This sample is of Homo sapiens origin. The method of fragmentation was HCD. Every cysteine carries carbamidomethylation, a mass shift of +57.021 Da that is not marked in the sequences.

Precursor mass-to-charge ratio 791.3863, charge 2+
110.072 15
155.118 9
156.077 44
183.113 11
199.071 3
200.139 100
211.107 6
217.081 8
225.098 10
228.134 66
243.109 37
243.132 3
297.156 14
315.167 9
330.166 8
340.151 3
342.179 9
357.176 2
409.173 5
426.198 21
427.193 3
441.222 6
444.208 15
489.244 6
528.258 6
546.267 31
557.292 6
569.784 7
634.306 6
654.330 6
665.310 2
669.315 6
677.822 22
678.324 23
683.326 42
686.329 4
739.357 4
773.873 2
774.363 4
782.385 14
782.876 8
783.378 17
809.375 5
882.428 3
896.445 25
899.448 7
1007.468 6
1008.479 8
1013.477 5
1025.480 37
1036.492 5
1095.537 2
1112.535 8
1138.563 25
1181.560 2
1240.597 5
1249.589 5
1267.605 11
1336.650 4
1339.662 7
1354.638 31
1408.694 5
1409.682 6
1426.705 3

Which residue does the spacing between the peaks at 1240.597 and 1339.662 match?
The spacing of 99.065 matches valine (V), whose residue mass is 99.068.

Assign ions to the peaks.
156.077: y_1+ +H | 243.109: y_2+ +S | 342.179: y_3+ +V | 489.244: y_4+ +F | 546.267: y_5+ +G | 683.326: y_6+ +H | 896.445: y_8+ +NV | 1025.480: y_9+ +E | 1138.563: y_10+ +I | 569.784: y_10++ | 1267.605: y_11+ +E | 634.306: y_11++ | 1354.638: y_12+ +S | 677.822: y_12++ | 228.134: b_2+ +NL | 315.167: b_3+ +S | 444.208: b_4+ +E | 557.292: b_5+ +I | 686.329: b_6+ +E | 899.448: b_8+ +NV | 1240.597: b_11+ +HGF | 1339.662: b_12+ +V | 1426.705: b_13+ +S | 225.098: y_2-H2O+ | 528.258: y_5-H2O+ | 665.310: y_6-H2O+ | 1007.468: y_9-H2O+ | 1249.589: y_11-H2O+ | 211.107: b_2-NH3+ | 297.156: b_3-H2O+ | 426.198: b_4-H2O+ | 669.315: b_6-NH3+ | 882.428: b_8-NH3+ | 1408.694: b_13-H2O+ | 200.139: a_2+ | 782.876: parent-NH3++ | 199.071: internal SE-H2O | 217.081: internal SE | 243.132: internal EI | 330.166: internal LSE | 357.176: internal IEN | 441.222: internal VHGF | 110.072: H immonium | 678.324: y_12++ isotope

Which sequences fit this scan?
NLSEIENVHGFVSH
Assignment confidence: confident

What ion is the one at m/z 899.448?
The ion b_8+ gives the peak at m/z 899.448; it corresponds to the first 8 residues (NLSEIENV), charge 1+.

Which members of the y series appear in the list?
y1, y2, y3, y4, y5, y6, y8, y9, y10, y11 and y12.

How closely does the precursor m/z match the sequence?
With a calculated m/z of 791.3864, the error comes to -0.2 ppm.